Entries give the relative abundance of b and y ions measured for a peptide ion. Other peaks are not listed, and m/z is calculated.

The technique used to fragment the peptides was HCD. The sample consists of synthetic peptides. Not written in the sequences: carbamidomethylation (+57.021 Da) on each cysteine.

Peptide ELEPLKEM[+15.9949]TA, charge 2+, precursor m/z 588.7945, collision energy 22
(191.103 13) (y2);
(243.134 22) (b2);
(372.177 28) (b3);
(403.210 39) (y7(2+));
(467.181 4) (y4);
(467.731 12) (y8(2+));
(544.271 13) (b9(2+));
(595.276 9) (y5);
(805.412 100) (y7);
(934.455 24) (y8);
(986.486 9) (b8)

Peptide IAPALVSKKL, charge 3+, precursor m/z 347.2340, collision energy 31
(132.102 11) (y1);
(185.128 66) (b2);
(238.166 2) (y4(2+));
(260.197 62) (y2);
(282.181 69) (b3);
(287.700 4) (y5(2+));
(353.218 16) (b4);
(379.760 11) (y7(2+));
(388.292 20) (y3);
(428.287 100) (y8(2+));
(463.805 11) (y9(2+));
(466.302 2) (b5);
(475.324 46) (y4);
(574.392 52) (y5);
(687.476 47) (y6);
(758.513 49) (y7);
(855.566 3) (y8)

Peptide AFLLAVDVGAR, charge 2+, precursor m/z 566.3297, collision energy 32
(175.119 6) (y1);
(219.113 78) (b2);
(246.156 1) (y2);
(303.178 6) (y3);
(332.197 44) (b3);
(402.246 36) (y4);
(445.281 5) (b4);
(516.318 3) (b5);
(517.273 21) (y5);
(616.341 45) (y6);
(687.378 100) (y7);
(800.462 74) (y8);
(913.547 30) (y9)

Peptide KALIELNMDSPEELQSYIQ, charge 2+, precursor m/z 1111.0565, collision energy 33
(147.076 100) (y1);
(200.139 5) (b2);
(260.160 99) (y2);
(313.223 15) (b3);
(423.224 11) (y3);
(426.307 37) (b4);
(510.256 9) (y4);
(555.350 27) (b5);
(558.292 3) (b10(2+));
(606.818 3) (b11(2+));
(638.314 6) (y5);
(668.434 35) (b6);
(671.340 12) (b12(2+));
(735.861 30) (b13(2+));
(751.398 3) (y6);
(782.477 17) (b7);
(792.403 8) (b14(2+));
(856.432 3) (b15(2+));
(899.948 9) (b16(2+));
(913.518 15) (b8);
(1028.544 27) (b9);
(1106.536 4) (y9);
(1115.577 47) (b10);
(1212.629 1) (b11);
(1341.672 8) (b12);
(1470.714 10) (b13);
(1583.799 3) (b14)

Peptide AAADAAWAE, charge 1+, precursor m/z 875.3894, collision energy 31
(143.081 14) (b2);
(214.119 17) (b3);
(219.098 9) (y2);
(329.146 72) (b4);
(400.183 100) (b5);
(405.177 13) (y3);
(471.220 52) (b6);
(657.299 33) (b7);
(728.336 17) (b8)

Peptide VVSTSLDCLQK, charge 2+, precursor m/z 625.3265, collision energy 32
(147.113 5) (y1);
(199.144 48) (b2);
(275.171 7) (y2);
(286.176 7) (b3);
(388.255 7) (y3);
(548.286 18) (y4);
(663.313 22) (y5);
(776.397 16) (y6);
(863.429 33) (y7);
(964.477 18) (y8);
(1051.509 100) (y9);
(1150.577 6) (y10)

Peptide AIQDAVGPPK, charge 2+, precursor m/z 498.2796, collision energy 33
(147.113 8) (y1);
(185.128 29) (b2);
(244.166 18) (y2);
(313.187 5) (b3);
(341.218 64) (y3);
(398.240 95) (y4);
(406.219 8) (y8(2+));
(497.308 22) (y5);
(499.251 3) (b5);
(568.345 29) (y6);
(683.372 67) (y7);
(811.431 100) (y8)